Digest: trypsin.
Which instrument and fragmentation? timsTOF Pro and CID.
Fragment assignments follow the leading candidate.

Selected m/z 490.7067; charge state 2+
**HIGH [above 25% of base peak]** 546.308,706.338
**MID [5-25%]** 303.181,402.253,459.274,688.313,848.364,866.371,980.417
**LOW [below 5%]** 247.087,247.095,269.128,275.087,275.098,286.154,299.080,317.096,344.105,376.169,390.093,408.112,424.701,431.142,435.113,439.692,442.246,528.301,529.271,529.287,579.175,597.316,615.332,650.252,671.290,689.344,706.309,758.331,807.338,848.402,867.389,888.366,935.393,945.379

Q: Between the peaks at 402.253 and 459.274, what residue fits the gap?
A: With a residue mass of 57.021, glycine (G) matches the gap of 57.021.

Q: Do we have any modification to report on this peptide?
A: Yes, this peptide has carbamidomethylation on the N-terminus, carbamidomethylation on C2 and carbamidomethylation on C3.

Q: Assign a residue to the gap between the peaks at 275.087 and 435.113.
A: The gap is 160.026, which matches cysteine (C) with carbamidomethylation, residue mass 160.031.

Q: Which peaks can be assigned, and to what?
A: y2 (303.181), y3 (402.253), y4 (459.274), y5 (546.308), y6 (706.338), y7 (866.371), b2 (275.087), b3 (435.113), b5 (579.175), y2-NH3 (286.154), y4-NH3 (442.246), y5-H2O (528.301), y5-NH3 (529.271), y7-H2O (848.364), a2 (247.087), prec (980.417)

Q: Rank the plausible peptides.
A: (+57.02)-GC(+57.02)C(+57.02)SGVQR
Certainty: 0.90